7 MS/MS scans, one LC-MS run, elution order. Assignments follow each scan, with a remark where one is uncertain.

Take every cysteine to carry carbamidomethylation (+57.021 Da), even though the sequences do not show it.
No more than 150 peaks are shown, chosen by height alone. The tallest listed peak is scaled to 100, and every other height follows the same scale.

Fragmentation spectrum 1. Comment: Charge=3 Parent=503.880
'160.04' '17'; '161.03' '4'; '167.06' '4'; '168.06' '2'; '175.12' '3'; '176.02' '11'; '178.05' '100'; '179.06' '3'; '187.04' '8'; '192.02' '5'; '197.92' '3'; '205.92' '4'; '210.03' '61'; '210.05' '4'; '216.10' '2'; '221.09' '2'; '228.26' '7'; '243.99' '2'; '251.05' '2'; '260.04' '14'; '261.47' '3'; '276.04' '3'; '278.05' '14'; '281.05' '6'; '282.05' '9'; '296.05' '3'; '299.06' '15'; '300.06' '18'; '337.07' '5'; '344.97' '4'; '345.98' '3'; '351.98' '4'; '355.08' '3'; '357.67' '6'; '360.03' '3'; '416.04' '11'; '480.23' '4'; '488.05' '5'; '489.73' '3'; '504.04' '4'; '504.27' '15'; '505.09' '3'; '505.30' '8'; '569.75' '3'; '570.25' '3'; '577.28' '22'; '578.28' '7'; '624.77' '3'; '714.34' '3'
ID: NEQCTYHPMSSR
Confidence in the match: strong, 90%
Formula: C60H92N20O22S2 | Bonds covered: 5 of 11 | Precursor neutral mass: 1508.618 Da
Fragment matches: y(1) 175.12, y(4) 480.23, y(5) 577.28, y(6) 714.34, y(6)(2+) 357.67, y(8)(2+) 489.73, y(10)-18(2+) 624.77, a(2) 216.10, y(5) iso1 578.28

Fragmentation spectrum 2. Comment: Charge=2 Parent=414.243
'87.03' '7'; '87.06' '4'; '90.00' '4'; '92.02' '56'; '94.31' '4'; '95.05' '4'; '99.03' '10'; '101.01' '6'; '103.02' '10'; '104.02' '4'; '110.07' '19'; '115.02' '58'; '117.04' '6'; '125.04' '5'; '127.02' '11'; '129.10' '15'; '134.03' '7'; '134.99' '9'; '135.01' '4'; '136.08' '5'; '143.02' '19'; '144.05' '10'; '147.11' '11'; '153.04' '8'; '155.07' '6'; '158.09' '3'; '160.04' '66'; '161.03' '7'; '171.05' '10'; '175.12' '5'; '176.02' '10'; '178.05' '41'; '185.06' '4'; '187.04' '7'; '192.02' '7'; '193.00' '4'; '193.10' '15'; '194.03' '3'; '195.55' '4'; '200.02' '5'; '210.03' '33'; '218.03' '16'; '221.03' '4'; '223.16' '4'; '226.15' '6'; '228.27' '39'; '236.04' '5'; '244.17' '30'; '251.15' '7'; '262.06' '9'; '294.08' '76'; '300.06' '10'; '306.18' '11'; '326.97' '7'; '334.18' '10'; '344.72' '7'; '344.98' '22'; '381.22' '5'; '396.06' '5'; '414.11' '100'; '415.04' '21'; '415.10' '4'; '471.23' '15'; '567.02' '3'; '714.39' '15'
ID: LHYGLPK
Confidence in the match: moderate, 65%
Precursor neutral mass: 826.471 Da
Fragment matches: y(1) 147.11, y(2) 244.17, y(6) 714.39, b(2) 251.15, b(4) 471.23, y(1)-18 129.10, y(2)-18 226.15, a(2) 223.16, immonium H 110.07, immonium Y 136.08

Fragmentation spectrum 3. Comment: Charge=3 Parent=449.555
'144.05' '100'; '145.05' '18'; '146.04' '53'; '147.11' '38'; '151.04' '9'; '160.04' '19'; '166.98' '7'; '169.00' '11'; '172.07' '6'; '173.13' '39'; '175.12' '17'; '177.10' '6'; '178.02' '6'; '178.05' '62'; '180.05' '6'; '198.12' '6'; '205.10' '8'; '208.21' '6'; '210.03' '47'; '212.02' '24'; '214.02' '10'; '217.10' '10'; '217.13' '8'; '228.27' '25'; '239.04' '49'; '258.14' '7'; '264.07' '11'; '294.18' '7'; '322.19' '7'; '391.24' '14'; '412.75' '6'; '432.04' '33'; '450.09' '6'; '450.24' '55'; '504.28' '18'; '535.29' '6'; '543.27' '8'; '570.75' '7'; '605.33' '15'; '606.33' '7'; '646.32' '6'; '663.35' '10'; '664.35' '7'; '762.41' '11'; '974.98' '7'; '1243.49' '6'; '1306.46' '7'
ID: FNGEHVQGSPFK
Confidence in the match: strong, 90%
Formula: C61H87N17O18 | Bonds covered: 7 of 11 | Precursor neutral mass: 1345.643 Da
Fragment matches: y(1) 147.11, y(2) 294.18, y(3) 391.24, y(5) 535.29, y(6) 663.35, y(7) 762.41, y(10)(2+) 543.27, y(6)-17 646.32, y(6) iso1 664.35

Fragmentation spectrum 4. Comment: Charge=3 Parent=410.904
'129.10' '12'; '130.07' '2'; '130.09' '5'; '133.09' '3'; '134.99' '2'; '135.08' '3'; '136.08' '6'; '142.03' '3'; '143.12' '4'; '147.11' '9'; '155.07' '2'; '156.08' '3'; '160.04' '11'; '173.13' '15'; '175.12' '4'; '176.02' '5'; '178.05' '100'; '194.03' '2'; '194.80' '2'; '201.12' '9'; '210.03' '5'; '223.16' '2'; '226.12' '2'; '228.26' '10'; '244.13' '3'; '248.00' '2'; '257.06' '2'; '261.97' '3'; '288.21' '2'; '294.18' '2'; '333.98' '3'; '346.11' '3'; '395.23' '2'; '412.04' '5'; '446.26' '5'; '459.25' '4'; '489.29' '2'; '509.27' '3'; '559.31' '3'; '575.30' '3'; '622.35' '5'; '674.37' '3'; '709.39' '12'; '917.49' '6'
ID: LSIDKVELADK
Confidence in the match: very strong, 98%
Formula: C54H95N13O19 | Bonds covered: 7 of 10 | Precursor neutral mass: 1229.690 Da
Fragment matches: y(1) 147.11, y(4) 446.26, y(5) 575.30, y(6) 674.37, y(8) 917.49, y(8)(2+) 459.25, y(10)(2+) 559.31, b(2) 201.12, y(1)-18 129.10, y(1)-17 130.09, y(2)-18 244.13, a(2) 173.13

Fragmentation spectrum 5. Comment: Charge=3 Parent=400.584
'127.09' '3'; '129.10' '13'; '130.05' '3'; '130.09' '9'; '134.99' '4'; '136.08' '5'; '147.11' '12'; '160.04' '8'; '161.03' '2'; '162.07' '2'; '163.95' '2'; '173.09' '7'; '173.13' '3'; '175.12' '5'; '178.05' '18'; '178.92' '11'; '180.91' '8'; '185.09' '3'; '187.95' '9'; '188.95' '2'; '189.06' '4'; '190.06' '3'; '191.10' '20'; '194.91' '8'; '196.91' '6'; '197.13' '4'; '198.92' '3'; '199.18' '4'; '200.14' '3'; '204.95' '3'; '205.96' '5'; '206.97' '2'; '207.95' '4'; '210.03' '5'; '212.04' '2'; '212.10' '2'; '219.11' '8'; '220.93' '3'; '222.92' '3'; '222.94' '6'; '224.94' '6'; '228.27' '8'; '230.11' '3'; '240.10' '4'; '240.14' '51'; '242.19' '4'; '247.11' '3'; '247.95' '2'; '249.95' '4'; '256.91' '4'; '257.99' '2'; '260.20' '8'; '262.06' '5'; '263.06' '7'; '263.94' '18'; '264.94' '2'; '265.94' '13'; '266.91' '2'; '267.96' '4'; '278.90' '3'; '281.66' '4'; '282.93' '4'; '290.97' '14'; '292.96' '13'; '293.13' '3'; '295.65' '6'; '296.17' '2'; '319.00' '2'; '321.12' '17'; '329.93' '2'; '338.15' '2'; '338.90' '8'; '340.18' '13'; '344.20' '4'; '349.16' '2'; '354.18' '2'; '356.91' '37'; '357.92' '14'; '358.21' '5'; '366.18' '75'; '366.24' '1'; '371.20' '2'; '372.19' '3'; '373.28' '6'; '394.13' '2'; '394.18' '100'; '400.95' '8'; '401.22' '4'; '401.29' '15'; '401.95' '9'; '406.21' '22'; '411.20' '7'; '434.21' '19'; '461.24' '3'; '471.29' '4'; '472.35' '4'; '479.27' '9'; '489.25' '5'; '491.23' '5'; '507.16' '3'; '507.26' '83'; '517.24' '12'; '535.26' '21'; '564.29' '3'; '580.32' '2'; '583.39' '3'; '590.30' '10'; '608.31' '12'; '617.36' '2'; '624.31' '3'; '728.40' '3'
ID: KTQLEQVLLK
Confidence in the match: strong, 90%
Formula: C54H98N14O16 | Bonds covered: 6 of 9 | Precursor neutral mass: 1198.730 Da
Fragment matches: y(1) 147.11, y(2) 260.20, y(3) 373.28, y(4) 472.35, b(3) 358.21, b(4) 471.29, b(6) 728.40, y(1)-18 129.10, y(1)-17 130.09, y(2)-18 242.19

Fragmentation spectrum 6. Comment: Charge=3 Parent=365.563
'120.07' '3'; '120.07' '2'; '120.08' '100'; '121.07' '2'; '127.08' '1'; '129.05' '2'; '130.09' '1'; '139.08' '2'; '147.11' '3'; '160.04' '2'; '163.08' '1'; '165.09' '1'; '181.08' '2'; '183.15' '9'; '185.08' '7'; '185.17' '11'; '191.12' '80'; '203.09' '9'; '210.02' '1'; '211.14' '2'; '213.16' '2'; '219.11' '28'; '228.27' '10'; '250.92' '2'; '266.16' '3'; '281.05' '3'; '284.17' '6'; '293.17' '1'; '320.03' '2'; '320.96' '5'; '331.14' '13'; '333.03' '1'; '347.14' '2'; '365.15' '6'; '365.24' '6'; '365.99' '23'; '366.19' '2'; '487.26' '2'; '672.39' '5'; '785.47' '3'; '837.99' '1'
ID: LVPLAFGIHK
Confidence in the match: moderate, 70%
Precursor neutral mass: 1093.667 Da
Fragment matches: y(1) 147.11, y(2) 284.17, y(6) 672.39, y(7) 785.47, b(2) 213.16, y(1)-17 130.09, y(2)-18 266.16, a(2) 185.17, immonium F 120.08

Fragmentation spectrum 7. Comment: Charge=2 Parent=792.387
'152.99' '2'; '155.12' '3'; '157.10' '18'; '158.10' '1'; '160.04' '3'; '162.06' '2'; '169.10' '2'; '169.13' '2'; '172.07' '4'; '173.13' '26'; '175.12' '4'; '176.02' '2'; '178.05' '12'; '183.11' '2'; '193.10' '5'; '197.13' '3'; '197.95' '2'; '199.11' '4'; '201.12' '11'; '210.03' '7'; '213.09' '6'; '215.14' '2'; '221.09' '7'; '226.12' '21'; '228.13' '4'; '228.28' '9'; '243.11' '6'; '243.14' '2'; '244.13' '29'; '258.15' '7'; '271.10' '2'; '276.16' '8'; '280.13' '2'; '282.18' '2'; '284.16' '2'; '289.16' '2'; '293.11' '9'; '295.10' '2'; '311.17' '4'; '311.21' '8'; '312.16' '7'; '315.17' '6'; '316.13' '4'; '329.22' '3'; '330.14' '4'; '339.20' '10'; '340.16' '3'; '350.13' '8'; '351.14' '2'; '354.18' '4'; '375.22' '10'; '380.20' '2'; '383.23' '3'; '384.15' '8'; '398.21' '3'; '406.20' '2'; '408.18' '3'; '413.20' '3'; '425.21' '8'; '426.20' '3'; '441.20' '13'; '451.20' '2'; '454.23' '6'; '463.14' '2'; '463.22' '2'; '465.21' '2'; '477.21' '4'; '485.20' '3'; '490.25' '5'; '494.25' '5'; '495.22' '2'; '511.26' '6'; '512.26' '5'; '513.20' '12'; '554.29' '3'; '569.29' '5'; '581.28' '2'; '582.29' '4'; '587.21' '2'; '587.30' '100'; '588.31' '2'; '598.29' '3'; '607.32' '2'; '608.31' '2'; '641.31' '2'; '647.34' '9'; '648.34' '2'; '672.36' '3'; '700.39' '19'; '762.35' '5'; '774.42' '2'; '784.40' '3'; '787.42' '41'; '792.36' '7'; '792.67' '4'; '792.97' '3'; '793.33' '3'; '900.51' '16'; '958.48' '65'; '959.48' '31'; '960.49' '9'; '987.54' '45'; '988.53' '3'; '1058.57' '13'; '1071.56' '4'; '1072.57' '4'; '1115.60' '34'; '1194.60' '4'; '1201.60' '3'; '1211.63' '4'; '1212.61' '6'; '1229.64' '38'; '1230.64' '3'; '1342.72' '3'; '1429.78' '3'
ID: YGYEIPVDALCQR
Confidence in the match: weak, 45%
Precursor neutral mass: 1582.759 Da
Fragment matches: y(1) 175.12, y(5) 647.34, y(6) 762.35, y(8) 958.48, y(9) 1071.56, b(2) 221.09, b(3) 384.15, b(4) 513.20, y(1)-17 158.10, a(2) 193.10, a(4) 485.20, y(5) iso1 648.34, y(8) iso1 959.48, y(8) iso2 960.49, y(9) iso1 1072.57

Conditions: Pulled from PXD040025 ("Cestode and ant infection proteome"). The sample originates from Temnothorax nylanderi. Haemolymph in ammonium bicarbonate, reduced (DTT), alkylated (iodoacetamide), LysC/trypsin digested, C18 StageTip; nanoLC 50 cm C18, 90 min gradient, Orbitrap Exploris 480 Top20 DDA with HCD. Cleavage enzyme: trypsin. MS/MS fragmentation: HCD.